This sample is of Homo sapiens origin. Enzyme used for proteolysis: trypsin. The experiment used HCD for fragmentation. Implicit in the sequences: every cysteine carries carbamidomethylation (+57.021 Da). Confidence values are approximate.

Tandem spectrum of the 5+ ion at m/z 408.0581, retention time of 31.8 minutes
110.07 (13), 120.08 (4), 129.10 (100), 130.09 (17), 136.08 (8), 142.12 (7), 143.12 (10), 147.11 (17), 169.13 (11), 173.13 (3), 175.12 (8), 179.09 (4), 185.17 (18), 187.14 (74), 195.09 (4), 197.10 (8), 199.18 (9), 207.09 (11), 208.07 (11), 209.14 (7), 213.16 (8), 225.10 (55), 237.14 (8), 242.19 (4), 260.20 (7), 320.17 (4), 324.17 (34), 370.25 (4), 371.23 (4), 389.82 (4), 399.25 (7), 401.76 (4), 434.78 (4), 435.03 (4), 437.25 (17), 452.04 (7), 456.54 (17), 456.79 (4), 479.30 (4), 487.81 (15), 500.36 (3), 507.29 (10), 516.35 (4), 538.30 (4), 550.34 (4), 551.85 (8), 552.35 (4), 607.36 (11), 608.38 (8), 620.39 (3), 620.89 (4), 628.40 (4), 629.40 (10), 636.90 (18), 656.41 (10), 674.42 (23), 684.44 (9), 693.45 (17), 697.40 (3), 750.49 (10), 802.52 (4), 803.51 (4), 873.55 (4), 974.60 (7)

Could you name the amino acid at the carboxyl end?
K, lysine.

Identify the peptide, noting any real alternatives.
TISHVIIGLKTAKGTKQLK (prob. 99%)

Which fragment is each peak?
imm. H 110.07; y1-H2O 129.10; y1-NH3 130.09; y1 147.11; a2 187.14; y2-H2O 242.19; y2 260.20; SHV internal 324.17; y3-H2O 370.25; y3-NH3 371.23; y7^2 401.76; y9-NH3^2 479.30; y9^2 487.81; y4 516.35; b5 538.30; b16^3 550.34; y10^2 551.85; y11^2 608.38; y12-NH3^2 628.40; y12^2 636.90; y6-H2O 656.41; y6 674.42; y13-H2O^2 684.44; y13^2 693.45; y7 802.52; y8 873.55; y9 974.60